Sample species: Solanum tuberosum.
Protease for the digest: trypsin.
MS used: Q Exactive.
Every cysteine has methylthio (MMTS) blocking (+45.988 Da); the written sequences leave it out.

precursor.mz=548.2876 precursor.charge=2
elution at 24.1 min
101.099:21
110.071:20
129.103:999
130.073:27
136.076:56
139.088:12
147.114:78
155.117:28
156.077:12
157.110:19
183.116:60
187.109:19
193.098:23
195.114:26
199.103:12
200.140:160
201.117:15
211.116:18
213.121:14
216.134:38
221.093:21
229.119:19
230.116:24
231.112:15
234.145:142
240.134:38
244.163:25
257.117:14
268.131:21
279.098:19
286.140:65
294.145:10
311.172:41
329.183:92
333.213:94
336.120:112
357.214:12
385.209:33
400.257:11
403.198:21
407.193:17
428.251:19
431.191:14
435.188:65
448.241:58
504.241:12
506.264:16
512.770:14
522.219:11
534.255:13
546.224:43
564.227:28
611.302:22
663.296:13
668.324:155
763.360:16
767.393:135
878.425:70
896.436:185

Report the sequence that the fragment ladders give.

Precursor: m/z 548.2876; charge: 2+; neutral mass: 1094.561 Da.

Beginning at water plus a proton (19.018), read the y ions from the C-terminus:
y1 147.114: +128.096 = K
y2 234.145: +87.031 = S
y3 333.213: +99.068 = V
y4 448.241: +115.028 = D
y5 611.302: +163.061 = Y
y6 668.324: +57.022 = G
y7 767.393: +99.069 = V
y8 896.436: +129.043 = E
Going from the last y ion to the whole peptide (MH+): 199.13 = a gap, perhaps A + K

Start at 1.007 (a proton) and follow the b series from the N-terminus:
b2 200.140: +199.133 = a gap, perhaps A + K
b3 329.183: +129.043 = E
b4 428.251: +99.068 = V
b? 763.360: +335.109 = a stretch of undetermined residues
From the last b ion up to MH+ less water: 314.20 = a stretch of undetermined residues

What the steps support is [199.133 Da]EVGYDVSK; they leave the rest open.

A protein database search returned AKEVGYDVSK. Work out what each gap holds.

The gap of 199.133 is AK, calculated 199.132.
The peptide's calculated mass is 1094.561 Da.

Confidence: 0.99
Annotation: 129.103 (y1-H2O) | 136.076 (imm Y) | 147.114 (y1) | 183.116 (b2-NH3) | 187.109 (internal VS) | 193.098 (internal GY-CO) | 200.140 (b2) | 216.134 (y2-H2O) | 221.093 (internal GY) | 229.119 (internal EV) | 234.145 (y2) | 268.131 (internal EVG-H2O) | 279.098 (internal YD) | 286.140 (internal EVG) | 311.172 (b3-H2O) | 329.183 (b3) | 333.213 (y3) | 336.120 (internal GYD) | 357.214 (internal KEV) | 400.257 (a4) | 428.251 (b4) | 435.188 (internal VGYD) | 448.241 (y4) | 512.770 (y9^2+) | 611.302 (y5) | 668.324 (y6) | 763.360 (b7) | 767.393 (y7) | 878.425 (y8-H2O) | 896.436 (y8)